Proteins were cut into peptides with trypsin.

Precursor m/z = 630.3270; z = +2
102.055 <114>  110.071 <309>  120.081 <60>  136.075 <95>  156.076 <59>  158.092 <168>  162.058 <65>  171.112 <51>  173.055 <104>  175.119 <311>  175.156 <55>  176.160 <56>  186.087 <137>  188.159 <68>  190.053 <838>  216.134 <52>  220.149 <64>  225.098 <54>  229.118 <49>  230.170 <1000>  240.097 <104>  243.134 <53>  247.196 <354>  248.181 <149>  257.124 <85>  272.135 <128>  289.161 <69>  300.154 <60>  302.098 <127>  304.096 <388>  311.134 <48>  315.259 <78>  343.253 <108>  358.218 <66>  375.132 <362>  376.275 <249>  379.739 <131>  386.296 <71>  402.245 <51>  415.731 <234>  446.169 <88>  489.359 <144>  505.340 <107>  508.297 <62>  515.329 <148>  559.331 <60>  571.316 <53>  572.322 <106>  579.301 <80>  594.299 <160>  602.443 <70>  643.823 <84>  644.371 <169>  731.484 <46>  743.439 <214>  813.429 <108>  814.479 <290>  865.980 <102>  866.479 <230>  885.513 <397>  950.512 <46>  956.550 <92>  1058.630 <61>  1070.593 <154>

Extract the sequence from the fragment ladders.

With m/z 630.3270 and charge 2+, the precursor has a neutral mass of 1258.639 Da.

Beginning at water plus a proton (19.018), read the y ions from the C-terminus:
y1 175.119: +156.101 = R
y2 289.161: +114.042 = N
y3 402.245: +113.084 = L/I
y4 515.329: +113.084 = L/I
y5 644.371: +129.042 = E
y6 743.439: +99.068 = V
y7 814.479: +71.040 = A
y8 885.513: +71.034 = A
y9 956.550: +71.037 = A
y10 1070.593: +114.043 = N
Gap between the last y ion and the whole peptide (MH+): 189.05 = M(+15.99) with the terminal +42.01

With a proton (1.007) as the starting point, the b ladder from the N-terminus reads:
b1 190.053: +189.046 = M(+15.99) with the terminal +42.01
b2 304.096: +114.043 = N
b3 375.132: +71.036 = A
b4 446.169: +71.037 = A

Matched to (ac)-M(ox)NAAAVELINR, 1258.634 Da calc. Caveat: nothing in these steps tells L from I.

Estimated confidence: secure
Marked peaks: 102.06 (imm E), 158.09 (y1-NH3), 162.06 (a1), 171.11 (AV internal), 175.12 (y1), 186.09 (NA internal), 190.05 (b1), 229.12 (VE internal), 240.10 (b2-CH4SO), 243.13 (EL internal), 257.12 (NAA internal), 272.14 (y2-NH3), 289.16 (y2), 300.15 (AVE internal), 304.10 (b2), 311.13 (b3-CH4SO), 375.13 (b3), 402.25 (y3), 446.17 (b4), 515.33 (y4), 644.37 (y5), 743.44 (y6), 814.48 (y7), 885.51 (y8), 956.55 (y9), 1070.59 (y10)